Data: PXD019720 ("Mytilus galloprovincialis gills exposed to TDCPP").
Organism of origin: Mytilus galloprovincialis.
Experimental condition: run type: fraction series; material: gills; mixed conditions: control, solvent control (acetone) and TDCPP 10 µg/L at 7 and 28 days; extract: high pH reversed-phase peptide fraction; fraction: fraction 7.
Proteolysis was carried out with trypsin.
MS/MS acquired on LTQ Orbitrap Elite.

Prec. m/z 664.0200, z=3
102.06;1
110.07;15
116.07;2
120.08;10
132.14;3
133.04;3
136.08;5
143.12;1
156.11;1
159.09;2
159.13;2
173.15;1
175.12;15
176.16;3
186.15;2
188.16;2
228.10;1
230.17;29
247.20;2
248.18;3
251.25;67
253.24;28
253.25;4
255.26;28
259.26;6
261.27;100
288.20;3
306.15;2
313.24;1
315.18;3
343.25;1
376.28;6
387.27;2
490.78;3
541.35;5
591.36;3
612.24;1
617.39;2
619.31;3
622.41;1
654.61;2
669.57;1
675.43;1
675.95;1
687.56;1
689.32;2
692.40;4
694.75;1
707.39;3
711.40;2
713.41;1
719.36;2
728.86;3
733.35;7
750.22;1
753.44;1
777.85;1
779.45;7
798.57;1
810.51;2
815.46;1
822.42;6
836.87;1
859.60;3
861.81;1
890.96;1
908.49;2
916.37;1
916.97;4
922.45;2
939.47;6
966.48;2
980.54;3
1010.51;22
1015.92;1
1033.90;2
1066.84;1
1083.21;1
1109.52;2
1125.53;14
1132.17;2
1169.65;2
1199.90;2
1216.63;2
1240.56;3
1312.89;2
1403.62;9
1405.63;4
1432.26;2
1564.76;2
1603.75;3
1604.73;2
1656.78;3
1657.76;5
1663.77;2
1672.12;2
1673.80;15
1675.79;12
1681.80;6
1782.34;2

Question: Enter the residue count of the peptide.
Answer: 13 residues in total.

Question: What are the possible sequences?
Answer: (tmt)-K(tmt)YDDAC(cam)STGFVIR (99%)

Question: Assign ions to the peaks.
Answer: 120.08 is immonium F; 133.04 is immonium C(cam); 136.08 is immonium Y; 175.12 is y1; 230.17 is cleaved tag; 288.20 is y2; 306.15 is int TGF; 387.27 is y3; 490.78 is b4(2+); 591.36 is y5; 692.40 is y6; 728.86 is b9(2+); 779.45 is y7; 908.49 is b12(2+); 922.45 is y8-NH3; 939.47 is y8; 980.54 is b4; 1010.51 is y9; 1125.53 is y10; 1240.56 is y11; 1403.62 is y12; 1603.75 is b10

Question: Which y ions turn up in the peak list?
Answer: y1, y2, y3, y5, y6, y7, y8, y9, y10, y11 and y12.